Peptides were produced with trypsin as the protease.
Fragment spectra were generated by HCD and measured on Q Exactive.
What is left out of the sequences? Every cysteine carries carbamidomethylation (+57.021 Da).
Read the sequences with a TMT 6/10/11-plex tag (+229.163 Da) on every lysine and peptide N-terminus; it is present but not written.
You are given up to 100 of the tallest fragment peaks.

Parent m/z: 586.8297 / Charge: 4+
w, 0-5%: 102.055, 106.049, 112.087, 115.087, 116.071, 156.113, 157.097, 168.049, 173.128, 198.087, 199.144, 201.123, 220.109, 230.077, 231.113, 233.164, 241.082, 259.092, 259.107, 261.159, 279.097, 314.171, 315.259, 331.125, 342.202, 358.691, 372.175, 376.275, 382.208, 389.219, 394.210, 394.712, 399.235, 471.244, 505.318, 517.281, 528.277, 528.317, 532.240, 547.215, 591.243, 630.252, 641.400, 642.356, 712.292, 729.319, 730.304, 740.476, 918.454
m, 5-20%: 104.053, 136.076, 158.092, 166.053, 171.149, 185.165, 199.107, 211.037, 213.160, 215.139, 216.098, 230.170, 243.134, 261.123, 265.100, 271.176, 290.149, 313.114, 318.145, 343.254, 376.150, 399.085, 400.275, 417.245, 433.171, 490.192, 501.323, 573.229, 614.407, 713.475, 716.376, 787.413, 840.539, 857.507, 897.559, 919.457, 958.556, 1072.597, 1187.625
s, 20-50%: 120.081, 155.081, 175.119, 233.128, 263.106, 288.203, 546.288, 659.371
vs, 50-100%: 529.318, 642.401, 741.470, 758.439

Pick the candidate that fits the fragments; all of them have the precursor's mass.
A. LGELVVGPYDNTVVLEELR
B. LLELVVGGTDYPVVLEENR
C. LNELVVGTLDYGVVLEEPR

A; LGELVVGPYDNTVVLEELR. Matching the b and y ions to the spectrum gives 17 for A, 2 for B and 3 for C.

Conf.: near certain
Fragment ions: b4 at 642.401; b3 at 529.318; b5 at 741.470; y6 at 758.439; y5 at 659.371; y2 at 288.203; y1 at 175.119; int PY-CO at 233.128; y4 at 546.288; int GP at 155.081; imm. Y at 136.076; int PYD at 376.150; b6 at 840.539; a4 at 614.407; y3 at 417.245; int EL at 243.134; a3 at 501.323; int LV-CO at 185.165; int GPYD at 433.171; y7 at 857.507; cleaved tag at 230.170; a5 at 713.475; y1-NH3 at 158.092; b7 at 897.559; y2-NH3 at 271.176; b1 at 343.254; int PY at 261.123; int EL-CO at 215.139; int LV at 213.160; int GPY at 318.145; b2 at 400.275; y10 at 1187.625; int VV-CO at 171.149; int DNT-H2O at 313.114; int PYDN at 490.192; y8 at 958.556; y9 at 1072.597; int NT at 216.098; int EE at 259.092; int LEE at 372.175; imm. E at 102.055; int VV at 199.144; int DNT at 331.125; a1 at 315.259; int PYDNT at 591.243; y4-H2O at 528.277; imm. R-NH3 at 112.087; int NT-H2O at 198.087; int VLEE at 471.244; int VG at 157.097; y3-H2O at 399.235; int ELV at 342.202; int TV-CO at 173.128; int TV at 201.123; int YD at 279.097; int DN at 230.077; int EE-H2O at 241.082